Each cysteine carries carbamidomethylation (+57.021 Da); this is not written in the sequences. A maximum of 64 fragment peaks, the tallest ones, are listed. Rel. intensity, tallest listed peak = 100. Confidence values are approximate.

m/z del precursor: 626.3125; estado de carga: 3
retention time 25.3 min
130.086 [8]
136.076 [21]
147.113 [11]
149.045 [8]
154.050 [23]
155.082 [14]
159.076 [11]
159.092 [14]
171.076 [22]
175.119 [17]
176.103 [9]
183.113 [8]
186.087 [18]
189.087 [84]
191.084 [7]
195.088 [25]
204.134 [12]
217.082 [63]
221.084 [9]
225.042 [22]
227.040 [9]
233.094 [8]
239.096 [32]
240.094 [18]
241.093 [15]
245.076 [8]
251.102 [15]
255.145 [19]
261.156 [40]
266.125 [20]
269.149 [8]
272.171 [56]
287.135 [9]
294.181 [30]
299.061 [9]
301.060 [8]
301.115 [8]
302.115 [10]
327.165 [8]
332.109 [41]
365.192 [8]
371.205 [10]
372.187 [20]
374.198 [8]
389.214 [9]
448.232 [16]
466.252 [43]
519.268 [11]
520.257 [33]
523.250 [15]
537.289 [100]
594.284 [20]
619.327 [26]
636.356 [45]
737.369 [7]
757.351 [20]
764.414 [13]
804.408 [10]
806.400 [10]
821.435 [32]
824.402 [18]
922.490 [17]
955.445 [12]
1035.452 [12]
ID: GPVGHAFASMTGQVAGHPR [99%]
PTMs: none
Mass error: -0.3 ppm
Cleavages seen: 13 of 18
Neutral mass: 1875.916 Da
Order taken from the database: G1-P2, V3-H5, F7-A8, G16-H17
Identified fragments: 155.082 [b2]; 175.119 [y1]; 255.145 [y2-NH3]; 266.125 [internal GHA]; 269.149 [y5^2]; 272.171 [y2]; 287.135 [internal TGQ]; 365.192 [internal VGHA]; 374.198 [y7-NH3^2]; 448.232 [b5]; 466.252 [y4]; 519.268 [b6]; 520.257 [y5-NH3]; 537.289 [y5]; 619.327 [y6-NH3]; 636.356 [y6]; 737.369 [b8]; 764.414 [y7]; 804.408 [y8-NH3]; 806.400 [b9-H2O]; 821.435 [y8]; 824.402 [b9]; 922.490 [y9]; 955.445 [b10]

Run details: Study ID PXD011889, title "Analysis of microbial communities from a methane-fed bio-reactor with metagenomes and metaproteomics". Conditions of this sample: organism: bioreactor microbial community (Methylocystis, Pseudoxanthomonas, Meiothermus); treatment: methane with selenate as electron acceptor. The enzyme used for digestion was trypsin. Instrument = Q Exactive Plus; fragmentation = HCD.